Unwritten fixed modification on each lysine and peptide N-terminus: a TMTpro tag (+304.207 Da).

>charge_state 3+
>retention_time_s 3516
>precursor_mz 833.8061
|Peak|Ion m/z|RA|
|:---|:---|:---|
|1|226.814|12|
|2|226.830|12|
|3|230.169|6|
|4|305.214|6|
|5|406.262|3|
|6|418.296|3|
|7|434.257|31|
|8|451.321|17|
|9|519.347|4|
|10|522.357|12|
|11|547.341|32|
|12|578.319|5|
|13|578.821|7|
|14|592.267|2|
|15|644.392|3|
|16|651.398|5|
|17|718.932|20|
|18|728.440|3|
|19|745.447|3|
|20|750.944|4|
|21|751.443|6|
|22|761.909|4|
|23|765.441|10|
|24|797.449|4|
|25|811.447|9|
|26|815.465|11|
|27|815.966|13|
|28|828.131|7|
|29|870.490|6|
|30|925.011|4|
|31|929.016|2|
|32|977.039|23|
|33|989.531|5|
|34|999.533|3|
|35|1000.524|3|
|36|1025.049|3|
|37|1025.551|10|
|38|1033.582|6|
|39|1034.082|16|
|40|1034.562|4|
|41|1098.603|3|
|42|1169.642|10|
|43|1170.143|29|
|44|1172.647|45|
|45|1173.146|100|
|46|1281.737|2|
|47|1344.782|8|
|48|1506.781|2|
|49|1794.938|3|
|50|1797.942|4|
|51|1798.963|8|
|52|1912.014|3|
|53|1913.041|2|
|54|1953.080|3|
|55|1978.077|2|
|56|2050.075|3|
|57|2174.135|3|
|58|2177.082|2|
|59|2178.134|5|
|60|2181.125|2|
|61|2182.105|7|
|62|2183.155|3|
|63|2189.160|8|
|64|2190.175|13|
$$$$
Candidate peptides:
- ELPPEERPAAGAVINEAK (prob. 99%)
Modified residues: only the fixed ones
Elemental formula: C98[13C]14H185N25[15N]4O34
Calculated mass: 2498.3990 Da
Bond coverage: 12 of 17
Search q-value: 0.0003
Neutral mass: 2498.396 Da
Peaks accounted for: cleaved tag (305.214); a(1) (406.262); b(1) (434.257); y(1) (451.321); a(2) (519.347); y(2) (522.357); b(2) (547.341); b(7)(2+) (578.319); b(7)(2+) M+1 (578.821); b(3) (644.392); y(3) (651.398); y(12)(2+) (750.944); y(12)(2+) M+1 (751.443); b(12)(2+) (761.909); y(4) (765.441); b(13)(2+) (811.447); y(13)(2+) (815.465); y(13)(2+) M+1 (815.966); precursor-NH3(3+) (828.131); b(5) (870.490); b(15)(2+) (925.011); y(16)(2+) (977.039); b(16)(2+) (989.531); b(6) (999.533); b(17)(2+) (1025.049); y(17)(2+) (1033.582); y(11) (1344.782); y(16) (1953.080)

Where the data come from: Peptides were generated by digestion with trypsin. Run on Orbitrap Fusion Lumos.